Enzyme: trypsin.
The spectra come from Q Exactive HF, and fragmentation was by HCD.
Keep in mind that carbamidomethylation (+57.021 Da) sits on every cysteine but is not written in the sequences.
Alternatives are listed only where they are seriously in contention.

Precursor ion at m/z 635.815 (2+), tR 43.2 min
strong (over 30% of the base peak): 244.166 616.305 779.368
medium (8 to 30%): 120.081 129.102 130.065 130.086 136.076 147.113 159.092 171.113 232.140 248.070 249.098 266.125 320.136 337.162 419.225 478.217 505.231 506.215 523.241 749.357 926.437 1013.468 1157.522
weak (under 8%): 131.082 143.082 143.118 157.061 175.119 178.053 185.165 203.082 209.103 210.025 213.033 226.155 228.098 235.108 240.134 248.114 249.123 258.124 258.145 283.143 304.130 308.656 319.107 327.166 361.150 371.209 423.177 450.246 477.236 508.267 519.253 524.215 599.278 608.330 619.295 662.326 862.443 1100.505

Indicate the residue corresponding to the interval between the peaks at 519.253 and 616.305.
The residue mass of proline (P) is 97.053, which matches the gap of 97.052.

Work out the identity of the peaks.
175.119 -> y1 +R | 232.140 -> y2 +G | 519.253 -> y5 +SAE | 616.305 -> y6 +P | 308.656 -> y6 2+ | 779.368 -> y7 +Y | 926.437 -> y8 +F | 1013.468 -> y9 +S | 1100.505 -> y10 +S | 1157.522 -> y11 +G | 171.113 -> b2 +IG | 258.145 -> b3 +S | 599.278 -> y6-NH3 | 240.134 -> b3-H2O | 327.166 -> b4-H2O | 143.118 -> a2 | 235.108 -> internal-SF | 120.081 -> imm F | 136.076 -> imm Y

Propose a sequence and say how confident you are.
IGSSFYPSAEGR
Confidence: 0.90

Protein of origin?
Inactive protein-arginine deiminase type-6 (PADI6, Q6TGC4), residues 439 to 450.

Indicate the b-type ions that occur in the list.
b2 and b3.

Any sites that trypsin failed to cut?
It has none.

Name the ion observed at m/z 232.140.
m/z 232.140 = y2; the last 2 residues (GR), charge 1+.